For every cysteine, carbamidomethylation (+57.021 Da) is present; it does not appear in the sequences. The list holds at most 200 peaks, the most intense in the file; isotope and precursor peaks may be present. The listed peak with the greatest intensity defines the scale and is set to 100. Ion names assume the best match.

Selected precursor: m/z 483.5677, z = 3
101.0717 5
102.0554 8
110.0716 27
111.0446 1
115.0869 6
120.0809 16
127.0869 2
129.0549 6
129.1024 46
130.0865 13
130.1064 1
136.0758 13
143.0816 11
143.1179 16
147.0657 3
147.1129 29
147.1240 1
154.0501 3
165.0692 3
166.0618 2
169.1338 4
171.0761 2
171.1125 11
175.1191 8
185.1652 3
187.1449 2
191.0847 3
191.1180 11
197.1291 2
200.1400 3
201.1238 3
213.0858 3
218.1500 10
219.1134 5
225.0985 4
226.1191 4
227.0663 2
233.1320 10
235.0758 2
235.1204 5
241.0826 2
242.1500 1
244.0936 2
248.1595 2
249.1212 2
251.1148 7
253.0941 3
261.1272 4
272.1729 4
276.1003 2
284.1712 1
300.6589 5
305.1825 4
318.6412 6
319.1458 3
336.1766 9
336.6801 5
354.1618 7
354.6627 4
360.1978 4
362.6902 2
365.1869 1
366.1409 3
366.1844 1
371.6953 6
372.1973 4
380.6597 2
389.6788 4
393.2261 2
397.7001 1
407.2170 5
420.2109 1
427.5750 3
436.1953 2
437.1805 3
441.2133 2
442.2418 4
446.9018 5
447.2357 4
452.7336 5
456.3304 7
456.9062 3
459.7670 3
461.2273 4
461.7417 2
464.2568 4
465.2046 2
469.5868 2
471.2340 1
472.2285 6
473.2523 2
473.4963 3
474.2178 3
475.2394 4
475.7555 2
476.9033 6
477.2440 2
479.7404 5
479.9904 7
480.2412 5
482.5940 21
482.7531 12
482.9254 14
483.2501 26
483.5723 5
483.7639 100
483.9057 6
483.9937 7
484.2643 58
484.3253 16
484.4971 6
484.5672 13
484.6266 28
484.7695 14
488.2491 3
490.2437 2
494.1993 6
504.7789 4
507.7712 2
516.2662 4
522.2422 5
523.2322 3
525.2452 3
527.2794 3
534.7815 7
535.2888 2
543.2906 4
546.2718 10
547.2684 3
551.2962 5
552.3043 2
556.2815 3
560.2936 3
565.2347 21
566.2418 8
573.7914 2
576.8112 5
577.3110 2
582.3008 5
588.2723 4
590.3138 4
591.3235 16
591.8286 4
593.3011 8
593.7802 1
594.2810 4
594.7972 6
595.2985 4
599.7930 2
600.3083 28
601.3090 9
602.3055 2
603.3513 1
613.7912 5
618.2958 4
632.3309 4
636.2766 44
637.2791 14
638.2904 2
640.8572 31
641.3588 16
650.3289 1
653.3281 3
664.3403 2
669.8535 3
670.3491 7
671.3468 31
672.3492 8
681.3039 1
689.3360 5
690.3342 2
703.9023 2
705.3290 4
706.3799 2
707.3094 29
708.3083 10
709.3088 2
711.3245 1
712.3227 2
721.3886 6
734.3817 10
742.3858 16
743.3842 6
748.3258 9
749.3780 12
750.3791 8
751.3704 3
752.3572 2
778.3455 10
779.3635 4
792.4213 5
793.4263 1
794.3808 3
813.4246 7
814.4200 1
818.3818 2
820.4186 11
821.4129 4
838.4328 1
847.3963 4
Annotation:
147.1129: y1
218.1500: y2
305.1825: y3
442.2418: y4
543.2906: y5
600.3083: y6
300.6589: y6^2
671.3468: y7
336.1766: y7^2
742.3858: y8
371.6953: y8^2
813.4246: y9
407.2170: y9^2
437.1805: b4
636.2766: b7
318.6412: b7^2
707.3094: b8
354.1618: b8^2
778.3455: b9
389.6788: b9^2
129.1024: y1-H2O
130.0865: y1-NH3
200.1400: y2-H2O
201.1238: y2-NH3
582.3008: y6-H2O
653.3281: y7-H2O
362.6902: y8-H2O^2
483.5723: precursor^3
110.0716: immonium H
130.1064: y1-H2O M+1
319.1458: b7^2 M+1
336.6801: y7^2 M+1
354.6627: b8^2 M+1
372.1973: y8^2 M+1
483.9057: precursor^3 M+1
601.3090: y6 M+1
637.2791: b7 M+1
672.3492: y7 M+1
708.3083: b8 M+1
709.3088: b8 M+2
743.3842: y8 M+1
Peptide matches:
1. [Carbamyl]-AHNAGAAAAAGTHSAK	0.90
Modifications: carbamylation on the N-terminus; Theoretical neutral mass: 1447.6916 Da; Matched intensity: 31%; Backbone bonds with an ion: 10 of 15; Protein: AT-rich interactive domain-containing protein 1B (ARID1B, Q8NFD5); Location: 85-100; Observed mass: 1447.681 Da; Order taken from the database: A1-A4, G5-A7

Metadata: Source organism: Homo sapiens. Experimental condition: strain: U2OS; treatment: untreated; time: 0 h; extract: His10-SUMO-2 conjugate purification (denaturing). MS/MS fragmentation: HCD.